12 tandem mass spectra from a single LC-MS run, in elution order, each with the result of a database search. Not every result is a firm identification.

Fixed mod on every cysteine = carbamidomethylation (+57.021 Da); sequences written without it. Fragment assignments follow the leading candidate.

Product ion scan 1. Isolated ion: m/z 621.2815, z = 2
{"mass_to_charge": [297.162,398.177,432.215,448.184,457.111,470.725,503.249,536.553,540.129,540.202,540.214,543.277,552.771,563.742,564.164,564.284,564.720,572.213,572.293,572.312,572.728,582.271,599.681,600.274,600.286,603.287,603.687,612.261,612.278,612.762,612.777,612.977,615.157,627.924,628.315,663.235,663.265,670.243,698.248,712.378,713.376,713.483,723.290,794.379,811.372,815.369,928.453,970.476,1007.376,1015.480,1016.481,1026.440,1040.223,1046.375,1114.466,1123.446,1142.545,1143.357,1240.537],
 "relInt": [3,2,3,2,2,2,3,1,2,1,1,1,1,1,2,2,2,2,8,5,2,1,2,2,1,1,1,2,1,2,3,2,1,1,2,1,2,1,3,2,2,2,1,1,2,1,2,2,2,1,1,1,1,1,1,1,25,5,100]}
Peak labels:
ion	m/z
y5	572.312
y9	1026.440
b4	432.215
b5	503.249
b6	670.243
y7-H3PO4	712.378
y9-H3PO4	928.453
y10-H3PO4	1015.480
prec-H3PO4 2+	572.293
prec-H2O 2+	612.278
prec-NH3 2+	612.762
y10-H3PO4 isotope	1016.481
ID: KSSEAS(+79.97)PTAQR (90%)
Modified residues: phosphorylation on S6
Mass error: +2.9 ppm
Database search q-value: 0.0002
Protein: BRCA1-associated protein (BRAP, Q7Z569)
Neutral mass: 1240.548 Da

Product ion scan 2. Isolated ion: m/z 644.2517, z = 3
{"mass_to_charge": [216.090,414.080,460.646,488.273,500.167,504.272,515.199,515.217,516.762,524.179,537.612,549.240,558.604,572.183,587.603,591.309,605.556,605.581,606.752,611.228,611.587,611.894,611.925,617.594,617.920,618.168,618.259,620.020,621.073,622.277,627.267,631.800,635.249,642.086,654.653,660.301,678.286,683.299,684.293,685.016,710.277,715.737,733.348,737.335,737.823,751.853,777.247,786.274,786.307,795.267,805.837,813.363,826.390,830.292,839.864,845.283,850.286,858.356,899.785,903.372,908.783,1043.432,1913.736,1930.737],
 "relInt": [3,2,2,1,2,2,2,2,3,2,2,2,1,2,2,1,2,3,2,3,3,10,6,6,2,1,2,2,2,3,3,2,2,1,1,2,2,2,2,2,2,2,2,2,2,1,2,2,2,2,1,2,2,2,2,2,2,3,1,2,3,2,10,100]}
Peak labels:
ion	m/z
y3	515.199
y5	683.299
y9 2+	606.752
b13 2+	830.292
b5-H2O	572.183
prec-H3PO4 3+	611.587
prec	1930.737
ID: HS(+79.97)SPTEERDEPAY(+79.97)PR (45%) / HSS(+79.97)PTEERDEPAY(+79.97)PR (40%)
Protein: Mitogen-activated protein kinase kinase kinase 4 (MAP3K4, Q9Y6R4)
Neutral mass: 1929.733 Da

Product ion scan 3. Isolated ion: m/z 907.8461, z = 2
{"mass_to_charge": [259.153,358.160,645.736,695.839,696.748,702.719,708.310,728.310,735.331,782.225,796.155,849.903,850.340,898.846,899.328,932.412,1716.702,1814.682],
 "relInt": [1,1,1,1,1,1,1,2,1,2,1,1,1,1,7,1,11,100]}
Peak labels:
ion	m/z
y8	932.412
b6	782.225
y13-H3PO4 2+	728.310
b12-H2O 2+	696.748
prec-H2O 2+	898.846
prec-NH3 2+	899.328
prec	1814.682
ID: CTS(+79.97)HSETPTVDDEEK (30%) / CTSHS(+79.97)ETPTVDDEEK (20%) / CTSHSET(+79.97)PTVDDEEK (5%)
Neutral mass: 1813.678 Da

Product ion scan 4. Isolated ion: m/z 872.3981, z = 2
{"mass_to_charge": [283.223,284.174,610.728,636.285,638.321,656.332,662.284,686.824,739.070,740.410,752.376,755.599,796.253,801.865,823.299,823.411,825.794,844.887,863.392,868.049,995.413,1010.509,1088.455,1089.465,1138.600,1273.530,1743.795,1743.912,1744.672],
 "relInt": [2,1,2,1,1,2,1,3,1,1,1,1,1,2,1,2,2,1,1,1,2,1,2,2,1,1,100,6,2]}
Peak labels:
ion	m/z
y9	1088.455
b8	656.332
b12	1010.509
b13	1138.600
y15-H3PO4 2+	752.376
b8-H2O	638.321
prec-H3PO4 2+	823.411
prec-H2O 2+	863.392
prec	1743.795
y9 isotope	1089.465
ID: AASSGPGKPSGLQYES(+79.97)K (70%) / AASSGPGKPS(+79.97)GLQYESK (15%)
Protein: BRD4-interacting chromatin-remodeling complex-associated protein (BICRA, Q9NZM4)
Neutral mass: 1742.782 Da

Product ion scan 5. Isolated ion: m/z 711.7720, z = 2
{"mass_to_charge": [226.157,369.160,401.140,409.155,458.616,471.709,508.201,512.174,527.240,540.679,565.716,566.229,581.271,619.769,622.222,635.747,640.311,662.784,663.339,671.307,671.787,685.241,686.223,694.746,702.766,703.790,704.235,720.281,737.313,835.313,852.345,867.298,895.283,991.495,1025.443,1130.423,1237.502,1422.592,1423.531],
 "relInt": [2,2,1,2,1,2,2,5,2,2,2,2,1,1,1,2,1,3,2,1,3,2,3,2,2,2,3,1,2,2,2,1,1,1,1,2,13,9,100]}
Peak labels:
ion	m/z
y4	737.313
y4 2+	369.160
y5	852.345
y6 2+	508.201
y7	1130.423
y7 2+	565.716
b5	686.223
y4-NH3	720.281
y5-NH3	835.313
prec-H3PO4 2+	662.784
prec-H2O 2+	702.766
ID: YEDYDY(+79.97)RYR (55%) / YEDYDYRY(+79.97)R (35%)
Protein: Transformer-2 protein homolog alpha (TRA2A, Q13595)
Neutral mass: 1421.529 Da

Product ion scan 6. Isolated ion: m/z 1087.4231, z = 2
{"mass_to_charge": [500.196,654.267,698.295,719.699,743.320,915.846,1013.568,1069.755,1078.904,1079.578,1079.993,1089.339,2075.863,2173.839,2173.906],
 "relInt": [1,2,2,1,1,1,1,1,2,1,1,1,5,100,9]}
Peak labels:
ion	m/z
b5	500.196
b8	743.320
b7-H2O	654.267
prec-NH3 2+	1078.904
prec	2173.839
ID: SPDEATAADQES(+79.97)EDDLSASR (35%) / SPDEATAADQESEDDLS(+79.97)ASR (10%) / SPDEATAADQESEDDLSAS(+79.97)R (10%)
Neutral mass: 2172.832 Da

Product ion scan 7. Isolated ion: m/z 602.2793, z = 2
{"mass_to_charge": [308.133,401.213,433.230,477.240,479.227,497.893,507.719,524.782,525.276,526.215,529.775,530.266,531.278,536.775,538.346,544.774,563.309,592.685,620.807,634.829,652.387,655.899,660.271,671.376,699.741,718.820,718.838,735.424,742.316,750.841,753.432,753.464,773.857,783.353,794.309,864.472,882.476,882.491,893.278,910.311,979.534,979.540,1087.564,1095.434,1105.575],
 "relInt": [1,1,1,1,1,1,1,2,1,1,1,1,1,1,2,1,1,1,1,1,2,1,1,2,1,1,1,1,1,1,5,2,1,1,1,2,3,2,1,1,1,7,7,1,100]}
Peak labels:
ion	m/z
y4	538.346
y5	652.387
y6	753.432
y7	882.476
y8	979.534
y6-H2O	735.424
y7-H2O	864.472
y7-NH3 2+	433.230
y9-H3PO4 2+	524.782
ID: GS(+79.97)PETNHLIR (90%)
Modified residues: phosphorylation on S2
Mass error: -0.4 ppm
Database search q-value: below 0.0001
Protein: Cell division cycle-associated protein 2 (CDCA2, Q69YH5)
Neutral mass: 1202.544 Da

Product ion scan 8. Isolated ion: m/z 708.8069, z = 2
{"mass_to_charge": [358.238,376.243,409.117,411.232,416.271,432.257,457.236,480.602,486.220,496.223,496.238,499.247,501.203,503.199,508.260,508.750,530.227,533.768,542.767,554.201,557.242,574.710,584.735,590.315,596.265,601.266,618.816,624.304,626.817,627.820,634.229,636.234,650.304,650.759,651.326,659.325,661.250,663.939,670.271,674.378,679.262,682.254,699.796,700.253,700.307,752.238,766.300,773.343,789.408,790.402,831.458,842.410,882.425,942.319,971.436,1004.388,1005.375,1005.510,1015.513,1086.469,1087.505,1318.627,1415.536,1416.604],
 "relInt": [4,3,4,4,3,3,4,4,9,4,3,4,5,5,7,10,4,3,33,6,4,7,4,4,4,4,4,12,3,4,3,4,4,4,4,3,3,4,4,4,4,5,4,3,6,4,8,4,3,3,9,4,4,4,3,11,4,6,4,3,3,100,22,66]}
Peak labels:
ion	m/z
y3	432.257
y5	674.378
y6	789.408
y8	1015.513
y8 2+	508.260
y8-H2O 2+	499.247
y9-H3PO4 2+	542.767
y10-H3PO4 2+	624.304
b5-H3PO4	530.227
prec-H2O 2+	699.796
prec	1416.604
ID: AYS(+79.97)PEDLEERK (99%)
Modified residues: phosphorylation on S3
Mass error: +1.6 ppm
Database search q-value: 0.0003
Protein: Gem-associated protein 6 (GEMIN6, Q8WXD5)
Neutral mass: 1415.599 Da

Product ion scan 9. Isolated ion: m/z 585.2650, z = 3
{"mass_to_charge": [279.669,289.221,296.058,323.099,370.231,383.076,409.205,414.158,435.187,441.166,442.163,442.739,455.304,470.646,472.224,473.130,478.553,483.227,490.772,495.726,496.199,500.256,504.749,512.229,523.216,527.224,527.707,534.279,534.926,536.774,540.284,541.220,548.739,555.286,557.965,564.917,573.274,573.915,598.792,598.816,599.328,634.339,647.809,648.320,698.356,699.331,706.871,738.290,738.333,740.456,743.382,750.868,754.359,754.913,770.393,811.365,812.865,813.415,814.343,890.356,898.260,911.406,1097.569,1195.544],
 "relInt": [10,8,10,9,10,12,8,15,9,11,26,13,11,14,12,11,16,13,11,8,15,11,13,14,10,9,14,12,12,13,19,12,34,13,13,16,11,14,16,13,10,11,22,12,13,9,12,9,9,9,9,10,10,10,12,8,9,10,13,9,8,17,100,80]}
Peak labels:
ion	m/z
y9 2+	548.739
y10	1195.544
y11 2+	647.809
y14 2+	812.865
y4-NH3	540.284
y7-H3PO4	770.393
y10-H3PO4	1097.569
y11-H3PO4 2+	598.816
b4-H2O	442.163
b5-H2O	541.220
ID: EDNTVVDIGSS(+79.97)PERR (70%) / EDNTVVDIGS(+79.97)SPERR (20%)
Protein: Zinc finger protein 875 (ZNF875, P10072)
Neutral mass: 1752.773 Da

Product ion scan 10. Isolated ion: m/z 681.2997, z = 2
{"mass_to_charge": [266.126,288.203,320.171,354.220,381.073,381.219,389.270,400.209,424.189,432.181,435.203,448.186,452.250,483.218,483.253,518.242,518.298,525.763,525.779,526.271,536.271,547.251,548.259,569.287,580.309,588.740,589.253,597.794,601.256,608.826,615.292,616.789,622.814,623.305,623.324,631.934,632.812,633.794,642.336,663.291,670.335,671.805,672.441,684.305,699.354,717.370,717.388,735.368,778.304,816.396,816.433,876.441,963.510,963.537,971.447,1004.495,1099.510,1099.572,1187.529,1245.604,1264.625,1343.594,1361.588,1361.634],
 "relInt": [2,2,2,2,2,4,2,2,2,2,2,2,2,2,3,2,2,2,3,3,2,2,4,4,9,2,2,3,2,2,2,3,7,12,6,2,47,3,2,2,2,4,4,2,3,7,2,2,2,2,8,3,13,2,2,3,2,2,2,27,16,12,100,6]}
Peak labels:
ion	m/z
y3	381.219
y4	452.250
y5	580.309
y6	717.370
y7	816.433
y8	963.510
y9 2+	525.779
y10 2+	569.287
y11 2+	597.794
y6-H2O	699.354
y7-NH3 2+	400.209
b4-H2O	381.073
b5-H3PO4	448.186
b6-H3PO4	547.251
b7-H3PO4	684.305
prec	1361.588
ID: S(+79.97)GSSFVHQASFK (99%)
Modified residues: phosphorylation on S1
Mass error: +2.6 ppm
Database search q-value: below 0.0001
Protein: E3 SUMO-protein ligase RanBP2 (RANBP2, P49792)
Neutral mass: 1360.585 Da

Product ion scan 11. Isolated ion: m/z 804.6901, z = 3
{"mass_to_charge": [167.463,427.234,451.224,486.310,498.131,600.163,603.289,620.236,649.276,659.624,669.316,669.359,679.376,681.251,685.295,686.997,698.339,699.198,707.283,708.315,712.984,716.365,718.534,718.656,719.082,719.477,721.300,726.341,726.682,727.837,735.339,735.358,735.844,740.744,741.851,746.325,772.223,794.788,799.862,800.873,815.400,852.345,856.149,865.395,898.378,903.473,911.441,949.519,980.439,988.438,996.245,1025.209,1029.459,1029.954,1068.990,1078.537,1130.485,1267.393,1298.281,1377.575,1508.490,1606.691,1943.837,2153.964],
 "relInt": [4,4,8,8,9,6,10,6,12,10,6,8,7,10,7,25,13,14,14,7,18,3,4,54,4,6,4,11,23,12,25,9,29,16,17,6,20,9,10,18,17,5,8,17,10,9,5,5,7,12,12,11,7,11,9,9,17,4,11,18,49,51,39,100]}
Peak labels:
ion	m/z
y13 2+	735.339
y14 2+	799.862
y17	1943.837
y19	2153.964
y19 3+	718.656
b6	685.295
y13-H2O 2+	726.341
y15-H3PO4 2+	815.400
b4-H2O	451.224
y13 2+ isotope	735.844
ID: EEPLSEEEPCTSTAIAS(+79.97)PEKK (70%) / EEPLSEEEPCTS(+79.97)TAIASPEKK (10%) / EEPLSEEEPCTST(+79.97)AIASPEKK (5%)
Protein: Nucleolar protein 58 (NOP58, Q9Y2X3)
Neutral mass: 2411.048 Da

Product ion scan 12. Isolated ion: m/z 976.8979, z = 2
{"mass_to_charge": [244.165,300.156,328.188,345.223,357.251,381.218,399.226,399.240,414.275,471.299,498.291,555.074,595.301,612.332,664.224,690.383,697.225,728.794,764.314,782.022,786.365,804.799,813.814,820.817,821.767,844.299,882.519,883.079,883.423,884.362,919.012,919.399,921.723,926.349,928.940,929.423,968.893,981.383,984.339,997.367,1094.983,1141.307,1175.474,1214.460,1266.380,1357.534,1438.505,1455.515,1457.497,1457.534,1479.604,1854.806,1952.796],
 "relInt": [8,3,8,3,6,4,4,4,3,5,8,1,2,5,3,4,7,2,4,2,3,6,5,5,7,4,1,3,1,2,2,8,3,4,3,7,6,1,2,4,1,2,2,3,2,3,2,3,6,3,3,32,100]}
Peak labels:
ion	m/z
y2	244.165
y3	357.251
y4	414.275
y6	690.383
y12	1455.515
b3	328.188
b4	399.226
b5	498.291
b6	612.332
b9	981.383
y12-H3PO4	1357.534
y12-NH3	1438.505
y13-H3PO4 2+	728.794
y14-H3PO4 2+	764.314
y14-NH3 2+	804.799
b4-H2O	381.218
b6-NH3	595.301
b9-H3PO4	883.423
prec	1952.796
internal VEA	300.156
ID: VVEAVNS(+79.97)DSDS(+79.97)EFGIPK (50%) / VVEAVNSDS(+79.97)DS(+79.97)EFGIPK (40%) / VVEAVNS(+79.97)DS(+79.97)DSEFGIPK (10%)
Protein: DNA topoisomerase 2-beta (TOP2B, Q02880)
Neutral mass: 1951.781 Da

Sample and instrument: Organism of origin: Homo sapiens. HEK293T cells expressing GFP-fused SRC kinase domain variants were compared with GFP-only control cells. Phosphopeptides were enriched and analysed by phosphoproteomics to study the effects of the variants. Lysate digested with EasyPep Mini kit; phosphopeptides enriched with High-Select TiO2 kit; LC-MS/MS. Recorded for this sample: strain: HEK293T; material: cell lysate; extract: TiO2 phosphopeptide enrichment. The digestion used trypsin.